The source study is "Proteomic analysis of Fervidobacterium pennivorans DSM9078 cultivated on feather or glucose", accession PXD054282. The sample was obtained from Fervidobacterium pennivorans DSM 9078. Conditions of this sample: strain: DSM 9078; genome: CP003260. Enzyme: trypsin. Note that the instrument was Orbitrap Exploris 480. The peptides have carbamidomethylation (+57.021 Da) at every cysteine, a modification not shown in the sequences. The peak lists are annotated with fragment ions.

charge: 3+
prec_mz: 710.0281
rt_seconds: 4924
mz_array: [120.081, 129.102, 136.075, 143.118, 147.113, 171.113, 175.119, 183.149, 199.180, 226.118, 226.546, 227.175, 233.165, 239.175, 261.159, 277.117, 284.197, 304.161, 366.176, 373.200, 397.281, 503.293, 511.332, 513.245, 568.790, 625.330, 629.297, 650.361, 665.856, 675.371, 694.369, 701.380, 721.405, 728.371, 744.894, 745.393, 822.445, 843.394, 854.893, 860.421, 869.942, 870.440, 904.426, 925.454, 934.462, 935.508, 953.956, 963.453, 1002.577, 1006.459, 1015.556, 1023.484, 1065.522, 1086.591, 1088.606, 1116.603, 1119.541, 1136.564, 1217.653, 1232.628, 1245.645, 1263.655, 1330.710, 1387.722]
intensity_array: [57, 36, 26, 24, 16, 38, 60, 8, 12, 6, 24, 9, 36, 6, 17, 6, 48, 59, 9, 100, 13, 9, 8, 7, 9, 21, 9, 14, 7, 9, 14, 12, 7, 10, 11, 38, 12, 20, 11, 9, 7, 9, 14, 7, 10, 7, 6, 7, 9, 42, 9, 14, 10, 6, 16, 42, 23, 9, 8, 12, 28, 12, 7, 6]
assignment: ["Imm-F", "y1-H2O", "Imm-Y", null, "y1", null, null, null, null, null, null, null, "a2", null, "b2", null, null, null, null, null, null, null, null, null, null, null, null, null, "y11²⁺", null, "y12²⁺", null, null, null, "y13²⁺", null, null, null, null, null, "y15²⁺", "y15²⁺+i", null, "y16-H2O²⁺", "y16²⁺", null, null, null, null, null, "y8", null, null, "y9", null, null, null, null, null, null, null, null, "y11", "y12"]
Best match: LFESYTGPFANEIRENIK
Confidence in the match: 0.90
Calculated monoisotopic mass: 2127.0637 Da; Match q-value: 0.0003; Organism: Fervidobacterium pennivorans; Measured neutral mass: 2127.062 Da